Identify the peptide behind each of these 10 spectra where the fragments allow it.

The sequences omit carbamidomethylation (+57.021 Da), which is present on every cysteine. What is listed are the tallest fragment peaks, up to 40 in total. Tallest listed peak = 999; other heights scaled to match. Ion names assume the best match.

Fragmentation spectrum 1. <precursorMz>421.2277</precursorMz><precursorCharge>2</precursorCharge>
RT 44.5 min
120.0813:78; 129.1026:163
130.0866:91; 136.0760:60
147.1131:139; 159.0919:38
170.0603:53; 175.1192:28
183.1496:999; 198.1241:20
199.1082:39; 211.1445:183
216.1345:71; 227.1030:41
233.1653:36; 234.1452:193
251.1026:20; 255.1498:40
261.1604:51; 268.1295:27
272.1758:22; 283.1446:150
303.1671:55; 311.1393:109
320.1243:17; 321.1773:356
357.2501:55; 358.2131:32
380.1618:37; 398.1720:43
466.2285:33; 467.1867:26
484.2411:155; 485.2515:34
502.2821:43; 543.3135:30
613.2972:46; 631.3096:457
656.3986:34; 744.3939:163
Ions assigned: y1 +K = 147.1131, y2 +S = 234.1452, y3 +S = 321.1773, y4 +Y = 484.2411, y5 +F = 631.3096, y6 +I = 744.3939, b2 +PI = 211.1445, b3 +F = 358.2131, y1-H2O = 129.1026, y1-NH3 = 130.0866, y2-H2O = 216.1345, y3-H2O = 303.1671, y4-H2O = 466.2285, y5-H2O = 613.2972, a2 = 183.1496, internal-IF-CO = 233.1653, internal-YS = 251.1026, internal-IF = 261.1604, internal-FY-CO = 283.1446, internal-FY = 311.1393, internal-FYS-H2O = 380.1618, internal-FYS = 398.1720, immonium F = 120.0813, immonium Y = 136.0760
Best candidate: PIFYSSK (confidence 99%)
Modifications: none
Calculated mass: 840.4382 Da

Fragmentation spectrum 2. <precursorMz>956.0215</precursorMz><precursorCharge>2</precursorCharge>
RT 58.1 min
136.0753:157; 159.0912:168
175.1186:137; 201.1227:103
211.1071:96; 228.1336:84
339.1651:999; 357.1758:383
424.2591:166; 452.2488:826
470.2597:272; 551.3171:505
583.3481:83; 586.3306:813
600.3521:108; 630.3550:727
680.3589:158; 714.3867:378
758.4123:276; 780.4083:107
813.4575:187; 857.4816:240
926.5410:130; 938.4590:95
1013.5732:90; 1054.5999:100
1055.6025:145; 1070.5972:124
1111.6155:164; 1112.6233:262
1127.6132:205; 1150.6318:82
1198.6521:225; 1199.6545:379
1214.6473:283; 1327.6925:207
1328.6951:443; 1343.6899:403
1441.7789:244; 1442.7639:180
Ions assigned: y1 +R = 175.1186, y6 = 586.3306, y7 +Q = 714.3867, y11 = 1054.5999, y12 +G = 1111.6155, b3 +EVQ = 357.1758, b4 +L = 470.2597, b2-H2O = 211.1071, b3-H2O = 339.1651, b4-H2O = 452.2488, b5-H2O = 551.3171, b6-H2O = 680.3589, a2 = 201.1227, internal-VQ = 228.1336, y11 13C = 1055.6025, y12 13C = 1112.6233
Best candidate: EVQLVETGGGLIQPGGSLR picked at isotope +1 (confidence 90%)
Modifications: none
Calculated mass: 1909.0269 Da

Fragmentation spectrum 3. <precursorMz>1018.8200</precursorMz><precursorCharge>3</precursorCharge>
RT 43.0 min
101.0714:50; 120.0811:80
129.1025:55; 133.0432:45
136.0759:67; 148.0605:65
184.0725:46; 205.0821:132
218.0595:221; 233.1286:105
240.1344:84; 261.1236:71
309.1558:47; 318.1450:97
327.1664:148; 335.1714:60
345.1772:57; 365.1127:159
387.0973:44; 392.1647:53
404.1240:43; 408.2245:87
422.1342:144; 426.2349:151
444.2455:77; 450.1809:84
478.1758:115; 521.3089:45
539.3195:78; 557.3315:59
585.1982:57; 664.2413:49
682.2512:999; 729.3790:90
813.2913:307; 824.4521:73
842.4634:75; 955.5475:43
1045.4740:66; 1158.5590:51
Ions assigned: y1 +E = 148.0605, y2 +G = 205.0821, y3 +C = 365.1127, y4 +G = 422.1342, y5 +Y = 585.1982, y6 +P = 682.2512, y7 +M = 813.2913, b4 = 345.1772, b5 +V = 444.2455, b6 +L = 557.3315, b8 +GD = 729.3790, b9 +I = 842.4634, b10 +L = 955.5475, y4-H2O = 404.1240, y6-H2O = 664.2413, b3-H2O = 240.1344, b4-H2O = 327.1664, b5-H2O = 426.2349, b6-H2O = 539.3195, b9-H2O = 824.4521, internal-GC = 218.0595, internal-PY-CO = 233.1286, internal-PY = 261.1236, internal-PYG = 318.1450, internal-MPY = 392.1647, internal-PYGC = 478.1758, immonium Q = 101.0714, immonium C(cam) = 133.0432, immonium Y = 136.0759
Best candidate: ASVSVLGDILGSAMQNTQNLLQMPYGCGE picked at isotope +1 (confidence 80%)

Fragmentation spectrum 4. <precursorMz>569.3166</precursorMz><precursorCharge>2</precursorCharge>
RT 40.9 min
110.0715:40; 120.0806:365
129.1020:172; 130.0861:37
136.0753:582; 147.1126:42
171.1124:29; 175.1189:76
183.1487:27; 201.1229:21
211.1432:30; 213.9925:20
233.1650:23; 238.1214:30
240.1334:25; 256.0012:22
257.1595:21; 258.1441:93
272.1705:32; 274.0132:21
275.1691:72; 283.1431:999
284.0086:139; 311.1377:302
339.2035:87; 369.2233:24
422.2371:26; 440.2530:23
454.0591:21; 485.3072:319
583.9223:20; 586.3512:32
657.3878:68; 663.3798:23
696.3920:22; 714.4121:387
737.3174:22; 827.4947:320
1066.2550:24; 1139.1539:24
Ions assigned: y1 +K = 147.1126, y2 +Q = 275.1691, y4 +PL = 485.3072, y5 +T = 586.3512, y6 +A = 657.3878, y7 +G = 714.4121, y8 +I = 827.4947, b2 +YF = 311.1377, y1-H2O = 129.1020, y1-NH3 = 130.0861, y2-H2O = 257.1595, y2-NH3 = 258.1441, y7-H2O = 696.3920, a2 = 283.1431, internal-IG = 171.1124, internal-PL-CO = 183.1487, internal-PL = 211.1432, internal-PLQ = 339.2035, immonium F = 120.0806, immonium Y = 136.0753
Best candidate: YFIGATPLQK (confidence 99%)
Modifications: none
Calculated mass: 1136.6230 Da

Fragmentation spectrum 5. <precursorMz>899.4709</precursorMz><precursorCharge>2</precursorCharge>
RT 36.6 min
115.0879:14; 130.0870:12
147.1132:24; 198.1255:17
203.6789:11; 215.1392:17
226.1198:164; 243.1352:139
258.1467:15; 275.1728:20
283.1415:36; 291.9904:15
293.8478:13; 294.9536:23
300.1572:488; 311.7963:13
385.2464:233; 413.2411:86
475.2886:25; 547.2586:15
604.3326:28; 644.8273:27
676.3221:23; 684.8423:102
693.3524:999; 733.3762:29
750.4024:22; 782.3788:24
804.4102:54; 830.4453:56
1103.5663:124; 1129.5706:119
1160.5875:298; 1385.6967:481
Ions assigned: y1 +K = 147.1132, y2 +Q = 275.1728, y4 +TV = 475.2886, y5 +E = 604.3326, y6 +E = 733.3762, y7 +A = 804.4102, y10 +PTT = 1103.5663, y11 +G = 1160.5875, y12^2+ +Q = 644.8273, y13 +P = 1385.6967, y13^2+ = 693.3524, b2 +IE = 243.1352, b3 +G = 300.1572, b4 +L = 413.2411, y1-NH3 = 130.0870, y2-NH3 = 258.1467, y13-NH3^2+ = 684.8423, a2 = 215.1392, a4 = 385.2464, internal-PQ-CO = 198.1255, internal-PQ = 226.1198, internal-PQG = 283.1415
Best candidate: IEGLPQGPTTAEETVQK (confidence 99%)
Modifications: none
Calculated mass: 1796.9156 Da

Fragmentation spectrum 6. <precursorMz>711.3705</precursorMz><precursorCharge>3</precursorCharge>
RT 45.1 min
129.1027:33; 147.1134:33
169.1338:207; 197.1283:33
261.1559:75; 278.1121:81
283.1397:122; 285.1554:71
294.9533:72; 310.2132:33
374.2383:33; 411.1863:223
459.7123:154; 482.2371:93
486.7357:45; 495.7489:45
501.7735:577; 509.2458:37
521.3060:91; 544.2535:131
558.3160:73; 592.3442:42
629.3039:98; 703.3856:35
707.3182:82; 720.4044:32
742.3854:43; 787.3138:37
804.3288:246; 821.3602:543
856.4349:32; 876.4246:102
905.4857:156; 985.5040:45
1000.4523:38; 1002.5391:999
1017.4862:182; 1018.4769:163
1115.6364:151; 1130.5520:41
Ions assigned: y1 +K = 147.1134, y2 +N = 261.1559, y3 +L = 374.2383, y4 +F = 521.3060, y5 +A = 592.3442, y6 +Q = 720.4044, y8 +GQ = 905.4857, y9 +P = 1002.5391, y9^2+ = 501.7735, y10 +L = 1115.6364, y10^2+ = 558.3160, b3 +VGQ = 285.1554, b5 +MQ = 544.2535, b6 +Y = 707.3182, b7 +N = 821.3602, b9 +PV = 1017.4862, b10 +L = 1130.5520, y6-NH3 = 703.3856, y9-NH3 = 985.5040, b7-NH3 = 804.3288, b9-NH3 = 1000.4523, a2 = 129.1027, internal-PV-CO = 169.1338, internal-PV = 197.1283, internal-YN = 278.1121, internal-PGQ = 283.1397, internal-PVL = 310.2132, internal-PGQQA = 482.2371, internal-PGQQAF = 629.3039
Best candidate: VGQMQYNPVLPGQQAFLNK (confidence 99%)
Modifications: none
Calculated mass: 2131.0884 Da

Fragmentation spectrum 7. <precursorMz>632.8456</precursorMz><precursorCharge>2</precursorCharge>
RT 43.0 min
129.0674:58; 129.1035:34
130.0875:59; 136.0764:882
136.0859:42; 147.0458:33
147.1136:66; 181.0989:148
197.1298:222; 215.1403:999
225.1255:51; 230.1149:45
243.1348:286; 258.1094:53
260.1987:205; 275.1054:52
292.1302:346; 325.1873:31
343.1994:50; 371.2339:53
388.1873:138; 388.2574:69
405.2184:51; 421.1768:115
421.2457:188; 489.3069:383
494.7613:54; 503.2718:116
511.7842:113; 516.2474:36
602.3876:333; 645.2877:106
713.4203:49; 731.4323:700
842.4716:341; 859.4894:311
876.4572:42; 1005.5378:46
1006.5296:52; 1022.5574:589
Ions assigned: y1 +K = 147.1136, y2 +L = 260.1987, y3 +Q = 388.2574, y4 +T = 489.3069, y5 +L = 602.3876, y6 +E = 731.4323, y7 +Q = 859.4894, y8 +Y = 1022.5574, y8^2+ = 511.7842, b2 +EI = 243.1348, y1-H2O = 129.1035, y1-NH3 = 130.0875, y3-NH3 = 371.2339, y6-H2O = 713.4203, y7-NH3 = 842.4716, y7-H2O^2+ = 421.2457, y8-NH3 = 1005.5378, y8-NH3^2+ = 503.2718, b2-H2O = 225.1255, b3-H2O = 388.1873, b4-H2O = 516.2474, b5-H2O = 645.2877, a2 = 215.1403, internal-TQ = 230.1149, internal-QE = 258.1094, internal-YQ = 292.1302, internal-LTQ-H2O = 325.1873, internal-LTQ = 343.1994, internal-IYQ = 405.2184, internal-YQE = 421.1768, immonium Y = 136.0764
Best candidate: EIYQELTQLK (confidence 99%)
Modifications: none
Calculated mass: 1263.6711 Da

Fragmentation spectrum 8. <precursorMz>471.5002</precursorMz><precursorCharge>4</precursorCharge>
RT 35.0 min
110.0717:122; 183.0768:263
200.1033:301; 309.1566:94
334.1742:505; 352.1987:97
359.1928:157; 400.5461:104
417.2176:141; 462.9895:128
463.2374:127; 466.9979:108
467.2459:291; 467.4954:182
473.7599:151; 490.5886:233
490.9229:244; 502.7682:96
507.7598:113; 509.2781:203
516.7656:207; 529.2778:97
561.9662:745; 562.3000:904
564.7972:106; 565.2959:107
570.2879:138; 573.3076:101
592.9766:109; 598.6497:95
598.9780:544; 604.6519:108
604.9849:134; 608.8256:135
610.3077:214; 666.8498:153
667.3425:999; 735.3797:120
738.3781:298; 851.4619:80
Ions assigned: y3 +PDK = 359.1928, y5 +PN = 570.2879, y6 +P = 667.3425, y6^2+ = 334.1742, y7 +A = 738.3781, y8 +L = 851.4619, y12^2+ = 610.3077, y13^2+ +I = 666.8498, y14^2+ +H = 735.3797, y14^3+ = 490.5886, y16^3+ +TL = 561.9662, y17^3+ +Q = 604.6519, b2 +AQ = 200.1033, b10^2+ = 516.7656, b11^2+ +L = 573.3076, b12^2+ +A = 608.8256, y10-H2O^2+ = 529.2778, b2-NH3 = 183.0768, b7-H2O^2+ = 352.1987, b10-H2O^2+ = 507.7598, b11-NH3^2+ = 564.7972, p-H2O^4+ = 466.9979, p-NH3^4+ = 467.2459, internal-PPN = 309.1566, immonium H = 110.0717, p-NH3^4+ 13C = 467.4954, y14^3+ 13C = 490.9229, y16^3+ 13C = 562.3000, b11-NH3^2+ 13C = 565.2959, y17^3+ 13C = 604.9849
Best candidate: AQTLHIGSSHLAPPNPDK (confidence 99%)
Modifications: none
Calculated mass: 1881.9697 Da

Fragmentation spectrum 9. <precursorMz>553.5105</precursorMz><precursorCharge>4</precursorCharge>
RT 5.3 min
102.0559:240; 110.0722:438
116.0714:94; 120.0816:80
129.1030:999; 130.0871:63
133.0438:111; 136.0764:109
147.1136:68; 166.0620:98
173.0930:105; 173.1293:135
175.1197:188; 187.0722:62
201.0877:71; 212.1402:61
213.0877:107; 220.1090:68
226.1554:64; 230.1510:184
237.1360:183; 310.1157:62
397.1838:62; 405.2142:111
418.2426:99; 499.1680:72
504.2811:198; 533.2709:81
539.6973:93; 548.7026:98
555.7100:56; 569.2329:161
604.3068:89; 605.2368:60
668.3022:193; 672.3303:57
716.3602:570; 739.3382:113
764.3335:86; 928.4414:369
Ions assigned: y1 +R = 175.1197, y3 +TE = 405.2142, y4 +V = 504.2811, y6 +PD = 716.3602, y8 +PD = 928.4414, y12^2+ = 672.3303, b4 = 397.1838, b6 +GN(+0.98) = 569.2329, b7 +V = 668.3022, b8 +A = 739.3382, internal-HGN(+0.98) = 310.1157, immonium E = 102.0559, immonium H = 110.0722
Best candidate: TSAHGN(+0.98)VAEGETKPDPDVTER (confidence 99%)
Modifications: deamidation on N6
Calculated mass: 2210.0087 Da

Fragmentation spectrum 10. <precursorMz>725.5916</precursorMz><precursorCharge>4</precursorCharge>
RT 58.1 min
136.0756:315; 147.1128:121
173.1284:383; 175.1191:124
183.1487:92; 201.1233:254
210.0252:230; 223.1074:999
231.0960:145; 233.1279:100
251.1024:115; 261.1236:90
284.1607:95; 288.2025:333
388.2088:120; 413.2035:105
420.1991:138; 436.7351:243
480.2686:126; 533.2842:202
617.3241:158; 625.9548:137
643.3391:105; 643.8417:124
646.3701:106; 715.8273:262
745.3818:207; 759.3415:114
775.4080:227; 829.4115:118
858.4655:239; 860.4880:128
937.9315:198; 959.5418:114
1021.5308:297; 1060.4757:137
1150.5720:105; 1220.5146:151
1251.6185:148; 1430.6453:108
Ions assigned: y1 +R = 175.1191, y2 +L = 288.2025, y7 = 829.4115, y9 +CA = 1060.4757, y10 +C = 1220.5146, y12 +PL = 1430.6453, y12^2+ = 715.8273, y13^2+ +S = 759.3415, y16^2+ +PPY = 937.9315, b2 +SY = 251.1024, a2 = 223.1074, internal-PGAGH = 420.1991, internal-PGAGHL = 533.2842, immonium Y = 136.0756
Best candidate: SYPGAGHLIEPPYSPLCCASTTHDLR (confidence 90%)
Modifications: only the fixed ones
Calculated mass: 2898.3429 Da

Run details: Species: Homo sapiens. The data were collected using HCD fragmentation.